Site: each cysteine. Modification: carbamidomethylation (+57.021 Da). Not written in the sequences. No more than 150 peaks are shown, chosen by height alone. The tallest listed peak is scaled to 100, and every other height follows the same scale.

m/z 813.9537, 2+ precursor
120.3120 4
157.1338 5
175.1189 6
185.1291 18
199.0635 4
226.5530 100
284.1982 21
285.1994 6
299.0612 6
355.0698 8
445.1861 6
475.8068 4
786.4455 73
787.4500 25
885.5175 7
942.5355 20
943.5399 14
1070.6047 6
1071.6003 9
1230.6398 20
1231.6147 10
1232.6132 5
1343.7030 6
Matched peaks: a(2)+ (157.13) | y(1)+ (175.12) | b(2)+ (185.13) | b(3)+ (284.20) | b(3)+ 13C (285.20) | internal CQGV (445.19) | y(8)+ (786.45) | y(8)+ 13C (787.45) | y(9)+ (885.52) | y(10)+ (942.54) | y(10)+ 13C (943.54) | y(11)+ (1070.60) | y(12)+ (1230.64) | y(13)+ (1343.70)
First choice: AIVICQGVPGTTAAIR (prob. 99%)
Modifications: only the fixed ones; Chemical formula: C70H123N21O21S; Calculated monoisotopic mass: 1625.8923 Da; Error: +0.3 ppm; Intensity explained: 61%; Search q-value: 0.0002; Stretches of unproven order: A1-I2, P9-I15

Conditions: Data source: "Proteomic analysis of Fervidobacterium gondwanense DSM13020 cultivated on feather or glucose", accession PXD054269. Taxon: Fervidobacterium gondwanense DSM 13020. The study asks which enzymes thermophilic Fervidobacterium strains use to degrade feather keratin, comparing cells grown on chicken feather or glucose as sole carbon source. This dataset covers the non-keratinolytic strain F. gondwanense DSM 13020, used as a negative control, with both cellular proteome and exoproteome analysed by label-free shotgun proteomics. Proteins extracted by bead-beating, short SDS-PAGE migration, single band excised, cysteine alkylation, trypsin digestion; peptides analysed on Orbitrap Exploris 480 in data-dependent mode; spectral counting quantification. Conditions of this sample: strain: DSM 13020; genome: CP126501. The proteins were cleaved with trypsin. Tandem mass spectra were obtained on Orbitrap Exploris 480.